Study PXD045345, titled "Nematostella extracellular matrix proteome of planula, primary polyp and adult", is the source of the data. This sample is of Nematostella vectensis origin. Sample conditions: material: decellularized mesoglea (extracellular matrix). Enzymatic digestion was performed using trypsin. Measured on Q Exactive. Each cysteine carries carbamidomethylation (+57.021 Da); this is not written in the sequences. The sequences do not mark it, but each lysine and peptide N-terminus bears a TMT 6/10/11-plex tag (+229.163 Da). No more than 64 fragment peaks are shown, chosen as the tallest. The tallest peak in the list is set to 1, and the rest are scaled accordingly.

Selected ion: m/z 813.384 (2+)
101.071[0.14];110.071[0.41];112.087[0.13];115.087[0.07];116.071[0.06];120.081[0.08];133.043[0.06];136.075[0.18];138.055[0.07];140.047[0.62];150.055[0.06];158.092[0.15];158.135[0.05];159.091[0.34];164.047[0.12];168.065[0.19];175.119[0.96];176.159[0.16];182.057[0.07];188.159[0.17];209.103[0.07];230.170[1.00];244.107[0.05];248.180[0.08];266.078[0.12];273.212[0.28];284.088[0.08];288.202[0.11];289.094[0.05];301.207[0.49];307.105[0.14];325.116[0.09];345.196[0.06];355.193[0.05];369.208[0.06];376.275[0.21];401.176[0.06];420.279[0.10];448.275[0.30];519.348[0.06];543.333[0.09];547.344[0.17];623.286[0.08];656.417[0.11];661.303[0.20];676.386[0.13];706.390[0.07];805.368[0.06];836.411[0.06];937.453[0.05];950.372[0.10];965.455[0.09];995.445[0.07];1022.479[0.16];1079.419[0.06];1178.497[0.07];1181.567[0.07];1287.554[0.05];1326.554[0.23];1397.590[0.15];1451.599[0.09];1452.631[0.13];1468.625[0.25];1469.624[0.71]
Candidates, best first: {"AFVECEGWQDR": "99%"}
PTMs: only the fixed ones; Chemical formula: C68[13C]4H105N18[15N]O22S; Theoretical neutral mass: 1624.7507 Da; Explained intensity: 48%; Cleavages seen: 8 of 10; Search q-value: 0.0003; Species: Nematostella vectensis; Measured neutral mass: 1624.753 Da
Ions assigned:
101.071[0.14] [imm(Q)];110.071[0.41] [?];112.087[0.13] [imm(R-17)];115.087[0.07] [?];116.071[0.06] [?];120.081[0.08] [imm(F)];133.043[0.06] [imm(C(cam))];136.075[0.18] [?];138.055[0.07] [?];140.047[0.62] [?];150.055[0.06] [?];158.092[0.15] [y1-17];158.135[0.05] [?];159.091[0.34] [imm(W)];164.047[0.12] [?];168.065[0.19] [?];175.119[0.96] [y1];176.159[0.16] [?];182.057[0.07] [?];188.159[0.17] [?];209.103[0.07] [?];230.170[1.00] [intact tag];244.107[0.05] [?];248.180[0.08] [?];266.078[0.12] [?];273.212[0.28] [a1];284.088[0.08] [?];288.202[0.11] [?];289.094[0.05] [?];301.207[0.49] [b1];307.105[0.14] [?];325.116[0.09] [?];345.196[0.06] [?];355.193[0.05] [?];369.208[0.06] [?];376.275[0.21] [?];401.176[0.06] [y3-17];420.279[0.10] [a2];448.275[0.30] [b2];519.348[0.06] [a3];543.333[0.09] [?];547.344[0.17] [b3];623.286[0.08] [?];656.417[0.11] [?];661.303[0.20] [y5];676.386[0.13] [b4];706.390[0.07] [?];805.368[0.06] [?];836.411[0.06] [b5];937.453[0.05] [?];950.372[0.10] [y7];965.455[0.09] [b6];995.445[0.07] [?];1022.479[0.16] [b7];1079.419[0.06] [y8];1178.497[0.07] [y9];1181.567[0.07] [?];1287.554[0.05] [?];1326.554[0.23] [?];1397.590[0.15] [?];1451.599[0.09] [?];1452.631[0.13] [?];1468.625[0.25] [?];1469.624[0.71] [?]